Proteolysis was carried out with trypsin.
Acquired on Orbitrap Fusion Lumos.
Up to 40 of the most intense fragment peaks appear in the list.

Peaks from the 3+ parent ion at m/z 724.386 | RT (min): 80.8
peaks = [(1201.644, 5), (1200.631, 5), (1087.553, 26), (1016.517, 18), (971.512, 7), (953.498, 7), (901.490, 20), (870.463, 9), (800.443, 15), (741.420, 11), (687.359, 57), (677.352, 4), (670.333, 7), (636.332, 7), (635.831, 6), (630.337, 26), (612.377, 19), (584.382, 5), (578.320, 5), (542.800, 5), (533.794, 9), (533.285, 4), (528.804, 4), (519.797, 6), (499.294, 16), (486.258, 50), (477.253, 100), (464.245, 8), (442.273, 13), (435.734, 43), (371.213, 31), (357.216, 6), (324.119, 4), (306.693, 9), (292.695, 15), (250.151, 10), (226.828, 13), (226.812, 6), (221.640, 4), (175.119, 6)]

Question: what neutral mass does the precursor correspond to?
That works out to 2170.136 Da: (m/z − 1.00728) × 3.

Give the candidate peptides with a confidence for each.
(tmtpro)-HGLEQ(deam)TIADTLGPGGIMR [99%]

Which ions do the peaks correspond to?
b6-H2O²⁺ = 477.253 | y7 = 687.359 | b6²⁺ = 486.258 | b5²⁺ = 435.734 | b4²⁺ = 371.213 | y6 = 630.337 | y11 = 1087.553 | y9 = 901.490 | b3 = 612.377 | y10 = 1016.517 | b2 = 499.294 | y8 = 800.443 | b1 = 442.273 | b4 = 741.420 | b2²⁺ = 250.151 | b5 = 870.463 | b7-H2O²⁺ = 533.794 | b3²⁺ = 306.693 | b6-H2O = 953.498 | b6 = 971.512 | b9²⁺ isotope = 636.332 | y7-NH3 = 670.333 | b9²⁺ = 635.831 | y1 = 175.119 | b8²⁺ = 578.320 | a3 = 584.382 | y12 isotope = 1201.644 | b7²⁺ = 542.800 | y12 = 1200.631 | y5 = 533.285 | b1²⁺ = 221.640 | b10-H2O²⁺ = 677.352

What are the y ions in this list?
y1, y5, y6, y7, y8, y9, y10, y11 and y12.